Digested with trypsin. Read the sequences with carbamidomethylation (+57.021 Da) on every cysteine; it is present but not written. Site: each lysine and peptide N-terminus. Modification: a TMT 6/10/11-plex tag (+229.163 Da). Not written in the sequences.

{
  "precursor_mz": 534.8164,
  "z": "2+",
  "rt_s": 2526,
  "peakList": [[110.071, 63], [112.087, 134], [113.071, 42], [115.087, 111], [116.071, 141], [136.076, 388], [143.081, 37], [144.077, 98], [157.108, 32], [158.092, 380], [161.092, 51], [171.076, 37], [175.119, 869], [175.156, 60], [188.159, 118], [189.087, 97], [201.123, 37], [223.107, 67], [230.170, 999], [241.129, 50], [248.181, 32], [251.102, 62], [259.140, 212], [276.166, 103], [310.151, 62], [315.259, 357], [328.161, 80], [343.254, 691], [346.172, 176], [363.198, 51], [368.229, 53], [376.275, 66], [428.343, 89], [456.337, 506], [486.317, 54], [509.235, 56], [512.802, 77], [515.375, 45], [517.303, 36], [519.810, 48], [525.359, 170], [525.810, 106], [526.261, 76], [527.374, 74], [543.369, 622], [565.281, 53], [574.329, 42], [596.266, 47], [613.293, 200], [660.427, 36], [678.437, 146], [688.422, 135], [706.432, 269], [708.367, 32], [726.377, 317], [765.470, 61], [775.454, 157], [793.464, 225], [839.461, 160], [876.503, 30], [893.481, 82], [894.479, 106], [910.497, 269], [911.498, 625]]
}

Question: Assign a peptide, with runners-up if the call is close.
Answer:
#1 LISYSTR (almost certain)

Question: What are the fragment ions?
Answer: tag ion = 230.170; y1 = 175.119; b1 = 343.254; b3 = 543.369; b2 = 456.337; Y immonium = 136.076; y1-NH3 = 158.092; a1 = 315.259; y6 = 726.377; b4 = 706.432; b5 = 793.464; y2-NH3 = 259.140; y5 = 613.293; y3-NH3 = 346.172; b3-H2O = 525.359; b5-H2O = 775.454; a4 = 678.437; b4-H2O = 688.422; R-NH3 immonium = 112.087; parent-H2O²⁺ = 525.810; y2 = 276.166; int(ST) = 189.087; a2 = 428.343; y4 = 526.261; int(SY-CO) = 223.107; int(SY) = 251.102; a5 = 765.470; y4-NH3 = 509.235; int(ST-CO) = 161.092; y3 = 363.198; y5-NH3 = 596.266; a3 = 515.375; int(ST-H2O) = 171.076; int(IS) = 201.123; y1-H2O = 157.108; y6-H2O = 708.367; b6-H2O = 876.503

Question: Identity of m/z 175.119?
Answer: Peak m/z 175.119 -> y1: the last residue (R), charge 1+.

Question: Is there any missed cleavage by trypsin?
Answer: No site was missed.

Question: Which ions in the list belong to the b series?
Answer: b1, b2, b3, b4 and b5.